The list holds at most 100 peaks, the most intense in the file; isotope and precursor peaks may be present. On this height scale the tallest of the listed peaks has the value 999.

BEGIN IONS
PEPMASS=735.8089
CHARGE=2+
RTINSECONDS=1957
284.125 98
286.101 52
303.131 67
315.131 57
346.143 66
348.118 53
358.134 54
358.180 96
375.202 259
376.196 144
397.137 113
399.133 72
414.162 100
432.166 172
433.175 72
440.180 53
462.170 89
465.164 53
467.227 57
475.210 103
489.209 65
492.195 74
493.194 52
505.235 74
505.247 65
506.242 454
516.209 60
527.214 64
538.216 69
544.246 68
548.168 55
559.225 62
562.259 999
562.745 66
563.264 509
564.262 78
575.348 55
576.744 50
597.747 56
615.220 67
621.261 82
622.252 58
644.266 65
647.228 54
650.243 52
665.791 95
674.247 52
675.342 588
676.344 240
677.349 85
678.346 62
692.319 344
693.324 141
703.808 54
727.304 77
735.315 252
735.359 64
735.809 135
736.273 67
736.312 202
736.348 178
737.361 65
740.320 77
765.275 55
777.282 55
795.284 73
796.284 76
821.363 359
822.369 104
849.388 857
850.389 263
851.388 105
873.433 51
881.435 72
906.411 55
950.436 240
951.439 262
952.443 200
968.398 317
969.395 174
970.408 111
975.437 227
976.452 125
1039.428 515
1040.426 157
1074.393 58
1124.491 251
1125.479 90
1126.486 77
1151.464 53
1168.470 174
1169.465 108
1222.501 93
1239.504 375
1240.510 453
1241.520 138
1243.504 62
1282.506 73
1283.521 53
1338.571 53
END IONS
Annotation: 286.101 -> b3-NH3, 303.131 -> b3, 315.131 -> internal NEA, 375.202 -> y3, 414.162 -> b4-H2O, 432.166 -> b4, 462.170 -> internal NEAM(ox), 489.209 -> y4-NH3, 506.242 -> y4, 622.252 -> a6, 650.243 -> b6, 692.319 -> y5, 693.324 -> y5 isotope, 703.808 -> parent-CH4SO++, 727.304 -> parent-NH3++, 735.809 -> parent++, 736.312 -> parent++ isotope, 821.363 -> y6, 822.369 -> y6 isotope, 968.398 -> y7, 969.395 -> y7 isotope, 975.437 -> y8-CH4SO, 1039.428 -> y8, 1040.426 -> y8 isotope, 1151.464 -> y9-NH3, 1168.470 -> y9, 1169.465 -> y9 isotope, 1282.506 -> y10
Suggested sequence: STNEAM(ox)EWMNNK (prob. 99%)
Modified residues: oxidation on M6 | Precursor error: +8.0 ppm | Species: Homo sapiens | Neutral mass: 1469.603 Da | Residues whose order the peaks leave open: S1-T2, N10-K12

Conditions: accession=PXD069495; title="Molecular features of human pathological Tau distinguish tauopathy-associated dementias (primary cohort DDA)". Species of origin: Homo sapiens. Conditions of this sample: material: cerebral cortex; clinical group: Alzheimer disease; extract: sarkosyl-insoluble fraction. Proteolysis: trypsin. Instrument used: timsTOF Pro.